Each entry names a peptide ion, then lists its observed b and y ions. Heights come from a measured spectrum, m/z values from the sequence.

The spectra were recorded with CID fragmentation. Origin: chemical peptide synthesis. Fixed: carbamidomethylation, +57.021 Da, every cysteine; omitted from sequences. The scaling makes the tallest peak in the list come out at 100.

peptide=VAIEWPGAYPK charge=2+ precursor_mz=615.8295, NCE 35
#1 Masse 244.166, Int. 13 (y2)
#2 Masse 284.197, Int. 12 (b3)
#3 Masse 316.674, Int. 2 (y6^2)
#4 Masse 407.229, Int. 17 (y3)
#5 Masse 409.713, Int. 5 (y7^2)
#6 Masse 413.239, Int. 21 (b4)
#7 Masse 474.235, Int. 1 (y8^2)
#8 Masse 478.266, Int. 2 (y4)
#9 Masse 530.777, Int. 79 (y9^2)
#10 Masse 535.287, Int. 5 (y5)
#11 Masse 566.295, Int. 6 (y10^2)
#12 Masse 599.319, Int. 40 (b5)
#13 Masse 632.340, Int. 100 (y6)
#14 Masse 696.372, Int. 3 (b6)
#15 Masse 753.393, Int. 1 (b7)
#16 Masse 818.420, Int. 92 (y7)
#17 Masse 824.430, Int. 14 (b8)
#18 Masse 947.462, Int. 58 (y8)
#19 Masse 987.493, Int. 26 (b9)
#20 Masse 1060.546, Int. 23 (y9)
#21 Masse 1131.583, Int. 3 (y10)

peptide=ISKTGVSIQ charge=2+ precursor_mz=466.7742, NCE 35
#1 Masse 147.076, Int. 51 (y1)
#2 Masse 201.123, Int. 26 (b2)
#3 Masse 215.637, Int. 9 (b4^2)
#4 Masse 260.160, Int. 14 (y2)
#5 Masse 329.218, Int. 14 (b3)
#6 Masse 347.193, Int. 40 (y3)
#7 Masse 366.716, Int. 26 (y7^2)
#8 Masse 393.740, Int. 6 (b8^2)
#9 Masse 410.232, Int. 6 (y8^2)
#10 Masse 430.266, Int. 14 (b4)
#11 Masse 446.261, Int. 11 (y4)
#12 Masse 487.287, Int. 6 (b5)
#13 Masse 503.282, Int. 6 (y5)
#14 Masse 586.356, Int. 94 (b6)
#15 Masse 604.330, Int. 34 (y6)
#16 Masse 673.388, Int. 23 (b7)
#17 Masse 732.425, Int. 69 (y7)
#18 Masse 786.472, Int. 100 (b8)
#19 Masse 819.457, Int. 51 (y8)

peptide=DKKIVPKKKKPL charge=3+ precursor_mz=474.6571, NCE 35
#1 Masse 229.155, Int. 17 (y2)
#2 Masse 244.129, Int. 10 (b2)
#3 Masse 307.223, Int. 10 (y5^2)
#4 Masse 357.250, Int. 3 (y3)
#5 Masse 405.266, Int. 7 (b7^2)
#6 Masse 419.797, Int. 38 (y7^2)
#7 Masse 469.313, Int. 100 (b8^2)
#8 Masse 485.345, Int. 10 (y4)
#9 Masse 525.874, Int. 55 (y9^2)
#10 Masse 533.361, Int. 7 (b9^2)
#11 Masse 584.377, Int. 17 (b5)
#12 Masse 589.921, Int. 93 (y10^2)
#13 Masse 597.408, Int. 24 (b10^2)
#14 Masse 613.440, Int. 17 (y5)
#15 Masse 645.935, Int. 3 (b11^2)
#16 Masse 838.587, Int. 10 (y7)